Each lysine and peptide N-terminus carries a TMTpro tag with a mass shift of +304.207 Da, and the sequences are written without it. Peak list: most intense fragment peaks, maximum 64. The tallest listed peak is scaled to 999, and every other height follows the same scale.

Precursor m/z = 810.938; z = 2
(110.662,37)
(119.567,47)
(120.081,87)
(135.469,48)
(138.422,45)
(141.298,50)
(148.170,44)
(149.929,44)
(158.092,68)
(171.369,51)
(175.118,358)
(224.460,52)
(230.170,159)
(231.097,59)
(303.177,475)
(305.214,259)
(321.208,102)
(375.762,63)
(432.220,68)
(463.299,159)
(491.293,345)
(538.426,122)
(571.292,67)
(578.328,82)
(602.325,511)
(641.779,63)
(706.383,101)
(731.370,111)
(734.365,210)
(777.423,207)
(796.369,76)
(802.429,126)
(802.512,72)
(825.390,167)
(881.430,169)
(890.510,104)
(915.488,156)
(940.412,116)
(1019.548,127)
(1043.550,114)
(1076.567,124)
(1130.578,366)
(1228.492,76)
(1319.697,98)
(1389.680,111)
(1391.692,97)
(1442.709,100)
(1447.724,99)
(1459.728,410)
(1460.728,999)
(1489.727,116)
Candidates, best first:
#1 WSQALEGLEQR | 99%
Modified residues: only the fixed ones
Theoretical neutral mass: 1619.8592 Da
Bonds covered: 10 of 10
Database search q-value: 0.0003
Organism: Mus musculus
Precursor neutral mass: 1619.861 Da
Order not fixed by the main ion series: none
Peak identities: 158.092: y1-NH3+, 175.118: y1+, 303.177: y2+, 305.214: cleaved tag, 432.220: y3+, 463.299: a1+, 491.293: b1+, 578.328: b2+, 602.325: y5+, 706.383: b3+, 731.370: y6+, 777.423: b4+, 802.429: p-NH3++, 890.510: b5+, 915.488: y8+, 1019.548: b6+, 1043.550: y9+, 1076.567: b7+, 1130.578: y10+

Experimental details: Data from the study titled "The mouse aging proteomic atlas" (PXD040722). The material is from Mus musculus. Sample details: strain: C57BL/6J; genotype: wild type; mixed in run: ages 6, 15, 24 and 30 months. The digesting enzyme was trypsin. Data were collected on Orbitrap Fusion Lumos.